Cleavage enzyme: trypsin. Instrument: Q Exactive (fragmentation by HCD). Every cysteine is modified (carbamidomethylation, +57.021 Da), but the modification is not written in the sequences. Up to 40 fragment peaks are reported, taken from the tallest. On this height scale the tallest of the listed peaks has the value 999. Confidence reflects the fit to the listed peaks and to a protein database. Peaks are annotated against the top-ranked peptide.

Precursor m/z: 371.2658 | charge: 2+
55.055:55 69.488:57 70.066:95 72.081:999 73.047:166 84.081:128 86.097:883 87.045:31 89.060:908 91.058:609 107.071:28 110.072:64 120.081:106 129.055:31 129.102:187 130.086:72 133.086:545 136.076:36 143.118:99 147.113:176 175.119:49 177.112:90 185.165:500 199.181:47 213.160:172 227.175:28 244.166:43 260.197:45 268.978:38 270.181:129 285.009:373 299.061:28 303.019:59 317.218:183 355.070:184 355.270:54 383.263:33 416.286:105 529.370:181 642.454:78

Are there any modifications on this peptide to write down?
No modifications to list.

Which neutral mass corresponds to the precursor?
Evaluating 2 × (m/z − 1.00728) gives 740.517 Da.

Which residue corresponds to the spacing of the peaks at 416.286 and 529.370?
Peak-to-peak difference 113.084; matches leucine or isoleucine (L/I), residue mass 113.084.

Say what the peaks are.
147.11 = y1 | 260.20 = y2 | 317.22 = y3 | 416.29 = y4 | 529.37 = y5 | 642.45 = y6 | 213.16 = b2 | 129.10 = y1-H2O | 130.09 = y1-NH3 | 185.17 = a2 | 199.18 = internal LL-CO | 227.18 = internal LL | 270.18 = internal LVG | 383.26 = internal LLVG | 72.08 = immonium V | 84.08 = immonium K-NH3 | 86.10 = immonium L/I

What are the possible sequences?
* VLLVGLK (99%)